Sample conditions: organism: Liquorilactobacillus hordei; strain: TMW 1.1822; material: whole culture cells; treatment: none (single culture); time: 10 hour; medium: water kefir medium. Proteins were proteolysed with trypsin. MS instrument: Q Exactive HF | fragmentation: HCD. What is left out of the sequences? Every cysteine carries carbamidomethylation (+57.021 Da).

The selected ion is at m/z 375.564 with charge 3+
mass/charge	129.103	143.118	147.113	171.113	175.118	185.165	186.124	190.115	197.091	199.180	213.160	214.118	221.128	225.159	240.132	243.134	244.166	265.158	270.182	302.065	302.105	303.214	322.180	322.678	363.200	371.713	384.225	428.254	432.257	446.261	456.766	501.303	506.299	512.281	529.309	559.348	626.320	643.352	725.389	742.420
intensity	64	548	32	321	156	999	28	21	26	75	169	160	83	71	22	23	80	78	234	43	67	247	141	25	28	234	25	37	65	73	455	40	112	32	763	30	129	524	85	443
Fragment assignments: 175.118 is y1, 303.214 is y2, 432.257 is y3, 529.309 is y4, 265.158 is y4 2+, 643.352 is y5, 322.180 is y5 2+, 742.420 is y6, 371.713 is y6 2+, 428.254 is y7 2+, 456.766 is y8 2+, 506.299 is y9 2+, 213.160 is b2, 270.182 is b3, 512.281 is y4-NH3, 626.320 is y5-NH3, 725.389 is y6-NH3, 363.200 is y6-NH3 2+, 185.165 is a2, 143.118 is GI-CO internal, 171.113 is GI internal, 186.124 is VN-CO internal, 214.118 is VN internal, 384.225 is GIVN internal
Leading candidate: LVGIVNPEKR (confidence 0.99)
Elemental formula: C50H89N15O14
Bonds covered: 9 of 9
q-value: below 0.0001
Protein match: Peptide ABC transporter ATP-binding protein (BSQ49_01075, A0A3S6QMV0)